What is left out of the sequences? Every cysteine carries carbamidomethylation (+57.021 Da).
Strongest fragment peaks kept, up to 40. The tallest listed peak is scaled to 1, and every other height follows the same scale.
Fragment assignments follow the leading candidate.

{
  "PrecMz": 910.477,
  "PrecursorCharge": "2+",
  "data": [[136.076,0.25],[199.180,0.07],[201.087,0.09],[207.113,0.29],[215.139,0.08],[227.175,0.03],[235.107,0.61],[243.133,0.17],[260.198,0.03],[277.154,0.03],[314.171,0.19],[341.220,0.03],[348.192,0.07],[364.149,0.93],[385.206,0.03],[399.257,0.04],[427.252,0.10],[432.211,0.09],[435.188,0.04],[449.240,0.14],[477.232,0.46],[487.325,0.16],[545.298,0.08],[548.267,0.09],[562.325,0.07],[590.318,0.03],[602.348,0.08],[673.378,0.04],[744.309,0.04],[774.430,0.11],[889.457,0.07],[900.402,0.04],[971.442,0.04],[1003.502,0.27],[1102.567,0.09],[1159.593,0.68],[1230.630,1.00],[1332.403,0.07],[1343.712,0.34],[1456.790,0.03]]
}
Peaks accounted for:
* 260.198 = y2 +LK
* 487.325 = y4 +NL
* 602.348 = y5 +D
* 673.378 = y6 +A
* 774.430 = y7 +T
* 889.457 = y8 +D
* 1003.502 = y9 +N
* 1102.567 = y10 +V
* 1159.593 = y11 +G
* 1230.630 = y12 +A
* 1343.712 = y13 +I
* 1456.790 = y14 +L
* 235.107 = b2 +YA
* 364.149 = b3 +E
* 477.232 = b4 +L
* 590.318 = b5 +I
* 207.113 = a2
* 449.240 = a4
* 562.325 = a5
* 199.180 = int(LI-CO)
* 201.087 = int(AE)
* 215.139 = int(EL-CO)
* 227.175 = int(LI)
* 243.133 = int(EL)
* 314.171 = int(AEL)
* 341.220 = int(NLL)
* 427.252 = int(AELI)
* 136.076 = Imm-Y
Shortlist:
* YAELIAGVNDTADNLLK	99%
PTMs: none
Calculated monoisotopic mass: 1818.9363 Da
Matched intensity: 91%
Precursor neutral mass: 1818.939 Da
Stretches of unproven order: Y1-A2, N14-L15, L16-K17

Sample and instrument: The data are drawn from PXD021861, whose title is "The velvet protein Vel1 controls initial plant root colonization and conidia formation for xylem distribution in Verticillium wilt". Sampled organism(s): Verticillium dahliae JR2. Sample conditions: strain: JR2; material: mycelium; medium: potato dextrose medium; time: 72 h growth; extract: GFP-Trap affinity pull-down. Digestion was done with trypsin. Acquisition instrument: Q Exactive HF. Fragment m/z values are singly charged equivalents where a charge could be assigned, and as recorded otherwise.